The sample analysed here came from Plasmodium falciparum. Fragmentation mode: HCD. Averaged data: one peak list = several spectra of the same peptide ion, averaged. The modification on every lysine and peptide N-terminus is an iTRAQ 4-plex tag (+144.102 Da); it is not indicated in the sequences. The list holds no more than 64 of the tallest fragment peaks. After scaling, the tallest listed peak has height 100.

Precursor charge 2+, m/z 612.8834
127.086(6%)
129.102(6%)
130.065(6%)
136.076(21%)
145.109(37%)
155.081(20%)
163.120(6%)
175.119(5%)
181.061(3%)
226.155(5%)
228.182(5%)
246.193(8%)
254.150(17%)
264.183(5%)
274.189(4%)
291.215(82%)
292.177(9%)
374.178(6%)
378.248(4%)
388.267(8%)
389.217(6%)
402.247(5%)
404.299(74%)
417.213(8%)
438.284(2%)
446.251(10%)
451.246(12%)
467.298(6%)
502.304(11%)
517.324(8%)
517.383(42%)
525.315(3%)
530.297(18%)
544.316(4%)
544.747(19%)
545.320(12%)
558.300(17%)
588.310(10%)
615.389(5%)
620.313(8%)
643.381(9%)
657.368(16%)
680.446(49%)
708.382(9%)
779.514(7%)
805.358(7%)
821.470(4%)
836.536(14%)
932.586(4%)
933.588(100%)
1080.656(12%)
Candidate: FPGVYLLK
Assignment confidence: 99%
Other candidates: none close
Modified residues: only the fixed ones; Chemical formula: C56[13C]6H97N11[15N]2O12; Intensity explained: 74%; Residues whose order the peaks leave open: none
Explained peaks:
m/z 291.215: y(1)
m/z 404.299: y(2)
m/z 517.383: y(3)
m/z 680.446: y(4)
m/z 779.514: y(5)
m/z 836.536: y(6)
m/z 933.588: y(7)
m/z 467.298: y(7)²⁺
m/z 292.177: b(1)
m/z 446.251: b(3)
m/z 545.320: b(4)
m/z 708.382: b(5)
m/z 821.470: b(6)
m/z 274.189: y(1)-NH3
m/z 264.183: a(1)
m/z 517.324: a(4)
m/z 127.086: int PG-CO
m/z 155.081: int PG
m/z 254.150: int PGV
m/z 417.213: int PGVY
m/z 530.297: int PGVYL
m/z 643.381: int PGVYLL
m/z 136.076: immonium Y
m/z 145.109: whole tag